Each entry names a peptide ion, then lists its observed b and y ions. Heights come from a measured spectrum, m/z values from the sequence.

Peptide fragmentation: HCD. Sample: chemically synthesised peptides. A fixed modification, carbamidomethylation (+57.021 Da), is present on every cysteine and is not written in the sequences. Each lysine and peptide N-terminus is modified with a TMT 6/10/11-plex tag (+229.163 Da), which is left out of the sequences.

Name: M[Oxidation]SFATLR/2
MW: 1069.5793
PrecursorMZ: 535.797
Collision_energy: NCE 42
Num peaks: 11
175.119 100 y1
288.203 13 y2
377.206 4 b1
389.251 4 y3
460.288 6 y4
464.238 6 b2
607.356 36 y5
611.306 5 b3
682.343 5 b4
694.388 26 y6
783.391 2 b5

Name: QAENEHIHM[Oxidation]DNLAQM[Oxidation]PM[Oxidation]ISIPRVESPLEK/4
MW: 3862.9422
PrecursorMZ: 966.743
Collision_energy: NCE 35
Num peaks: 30
358.229 10 b1
376.276 30 y1
429.266 3 b2
469.730 70 b6(2+)
505.318 7 y2
526.272 23 b7(2+)
558.308 10 b3
594.802 37 b8(2+)
642.380 23 y9(2+)
668.319 7 b9(2+)
672.351 13 b4
698.922 7 y10(2+)
715.455 17 y4
725.833 13 b10(2+)
742.438 10 y11(2+)
782.854 27 b11(2+)
801.394 60 b5
802.487 10 y5
839.396 17 b12(2+)
872.497 3 y13(2+)
921.024 40 y14(2+)
938.453 100 b6
1012.462 10 b15(2+)
1030.598 33 y7
1051.537 60 b7
1058.571 7 y16(2+)
1094.089 10 y17(2+)
1188.596 10 b8
1207.653 7 y19(2+)
1283.752 10 y9

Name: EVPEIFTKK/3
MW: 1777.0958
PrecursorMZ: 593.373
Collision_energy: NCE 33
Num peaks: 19
359.213 35 b1
367.270 3 y2(2+)
376.276 13 y1
417.794 9 y3(2+)
458.281 46 b2
491.328 13 y4(2+)
547.871 28 y5(2+)
555.334 1 b3
612.392 3 y6(2+)
660.918 100 y7(2+)
684.377 16 b4
701.921 9 b8(2+)
710.452 21 y8(2+)
733.534 2 y2
797.461 7 b5
834.581 5 y3
944.529 3 b6
981.650 5 y4
1320.829 1 y7

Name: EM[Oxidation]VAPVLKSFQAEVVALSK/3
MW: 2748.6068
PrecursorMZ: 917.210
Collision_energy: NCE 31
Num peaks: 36
359.213 32 b1
376.276 33 y1
463.308 58 y2
506.248 11 b2
576.392 41 y3
605.317 23 b3
647.429 64 y4
671.912 42 b8(2+)
676.354 40 b4
715.428 24 b9(2+)
746.497 60 y5
773.406 4 b5
788.962 38 b10(2+)
845.566 39 y6
852.992 58 b11(2+)
872.475 13 b6
883.035 16 y12(2+)
888.510 45 b12(2+)
939.577 22 y13(2+)
953.031 77 b13(2+)
974.608 30 y7
985.559 8 b7
989.111 9 y14(2+)
1002.566 87 b14(2+)
1037.637 100 y15(2+)
1045.646 42 y8
1052.100 67 b15(2+)
1073.156 53 y16(2+)
1087.618 49 b16(2+)
1122.690 25 y17(2+)
1144.160 39 b17(2+)
1173.704 29 y9
1187.676 23 b18(2+)
1196.208 24 y18(2+)
1320.772 16 y10
1407.804 22 y11